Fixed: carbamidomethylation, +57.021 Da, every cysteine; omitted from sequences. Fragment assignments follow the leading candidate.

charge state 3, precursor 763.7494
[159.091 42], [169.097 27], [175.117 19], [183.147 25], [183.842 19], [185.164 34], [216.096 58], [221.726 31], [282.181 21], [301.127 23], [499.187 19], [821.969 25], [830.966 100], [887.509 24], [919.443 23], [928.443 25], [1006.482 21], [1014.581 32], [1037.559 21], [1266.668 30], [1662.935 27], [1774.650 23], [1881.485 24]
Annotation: 1014.581 y9 | 1266.668 y11 | 830.966 y15^2 | 887.509 y16^2 | 1037.559 y18^2 | 216.096 b2 | 821.969 y15-H2O^2 | 499.187 b4-NH3 | 169.097 int. PA | 301.127 int. WN | 159.091 immonium W
Ranked matches:
  SQWNLPALIDHTVLRPEATK: 90%
Formula: C103H165N29O30
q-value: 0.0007
Protein match: Deoxyribose-phosphate aldolase (deoC, A0A0K2GE71)
Order taken from the database: S1-Q2, W3-N4, P6-I9, D10-H11, T12-K20

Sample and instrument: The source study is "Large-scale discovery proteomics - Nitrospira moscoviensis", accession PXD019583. The sample analysed here came from Nitrospira moscoviensis. Sample details: run type: fraction series; strain: M-1; genome: NZ_CP011801.1; material: cells; medium: NOB mineral salts medium with nitrite; setting: membrane bioreactor, steady state; extract: soluble protein fraction, high pH reversed-phase fractionated; fraction: high pH fraction 7. Protein cleavage by trypsin. The spectra were recorded on Q Exactive.